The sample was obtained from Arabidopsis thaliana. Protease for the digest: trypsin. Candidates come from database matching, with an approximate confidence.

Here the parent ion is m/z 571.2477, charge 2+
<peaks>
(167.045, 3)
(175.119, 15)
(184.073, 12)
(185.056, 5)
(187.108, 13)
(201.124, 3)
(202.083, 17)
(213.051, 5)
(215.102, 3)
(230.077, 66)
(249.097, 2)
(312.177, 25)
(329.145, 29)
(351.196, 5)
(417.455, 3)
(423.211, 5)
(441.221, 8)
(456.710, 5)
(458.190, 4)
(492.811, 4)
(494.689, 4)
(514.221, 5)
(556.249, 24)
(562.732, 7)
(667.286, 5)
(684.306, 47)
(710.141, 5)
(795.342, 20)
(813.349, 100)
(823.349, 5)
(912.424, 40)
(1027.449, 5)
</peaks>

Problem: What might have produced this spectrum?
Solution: NDVEQDEHR - confident

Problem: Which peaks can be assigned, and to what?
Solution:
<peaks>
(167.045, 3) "?"
(175.119, 15) "y1"
(184.073, 12) "?"
(185.056, 5) "?"
(187.108, 13) "int DV-28"
(201.124, 3) "?"
(202.083, 17) "a2"
(213.051, 5) "b2-17"
(215.102, 3) "int DV"
(230.077, 66) "b2"
(249.097, 2) "?"
(312.177, 25) "y2"
(329.145, 29) "b3"
(351.196, 5) "?"
(417.455, 3) "?"
(423.211, 5) "y3-18"
(441.221, 8) "y3"
(456.710, 5) "y7^2"
(458.190, 4) "b4"
(492.811, 4) "?"
(494.689, 4) "?"
(514.221, 5) "y8^2"
(556.249, 24) "y4"
(562.732, 7) "parent-17^2"
(667.286, 5) "y5-17"
(684.306, 47) "y5"
(710.141, 5) "?"
(795.342, 20) "y6-18"
(813.349, 100) "y6"
(823.349, 5) "?"
(912.424, 40) "y7"
(1027.449, 5) "y8"
</peaks>